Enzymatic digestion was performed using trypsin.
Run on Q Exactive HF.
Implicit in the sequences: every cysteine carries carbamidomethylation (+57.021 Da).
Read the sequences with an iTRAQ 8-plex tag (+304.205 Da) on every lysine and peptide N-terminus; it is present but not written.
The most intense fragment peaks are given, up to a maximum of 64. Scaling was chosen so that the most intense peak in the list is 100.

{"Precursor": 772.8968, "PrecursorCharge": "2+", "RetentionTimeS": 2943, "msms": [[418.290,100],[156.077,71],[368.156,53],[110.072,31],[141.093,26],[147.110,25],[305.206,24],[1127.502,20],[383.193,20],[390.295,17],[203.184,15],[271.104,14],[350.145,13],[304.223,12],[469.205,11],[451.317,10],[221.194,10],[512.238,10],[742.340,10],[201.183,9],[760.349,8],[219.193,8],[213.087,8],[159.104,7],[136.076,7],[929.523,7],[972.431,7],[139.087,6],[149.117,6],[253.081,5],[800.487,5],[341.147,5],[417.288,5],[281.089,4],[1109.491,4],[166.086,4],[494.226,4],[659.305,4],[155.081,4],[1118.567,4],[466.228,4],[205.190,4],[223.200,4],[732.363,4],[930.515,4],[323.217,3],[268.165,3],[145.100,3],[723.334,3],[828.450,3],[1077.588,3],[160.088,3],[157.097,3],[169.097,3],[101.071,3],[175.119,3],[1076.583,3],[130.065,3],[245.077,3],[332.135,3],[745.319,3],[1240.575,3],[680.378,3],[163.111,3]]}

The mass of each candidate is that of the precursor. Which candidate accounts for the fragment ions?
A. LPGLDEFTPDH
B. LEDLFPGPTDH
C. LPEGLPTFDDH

LPGLDEFTPDH (A).

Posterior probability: 99%
Fragment assignments: 156.077 [y1] | 271.104 [y2] | 368.156 [y3] | 469.205 [y4] | 745.319 [y6] | 1127.502 [y10] | 800.487 [b5] | 929.523 [b6] | 1076.583 [b7] | 350.145 [y3-H2O] | 1109.491 [y10-H2O] | 155.081 [internal PG] | 213.087 [internal PD] | 245.077 [internal DE] | 268.165 [internal PGL] | 383.193 [internal PGLD] | 512.238 [internal PGLDE] | 659.305 [internal PGLDEF] | 110.072 [immonium H] | 1077.588 [b7 13C]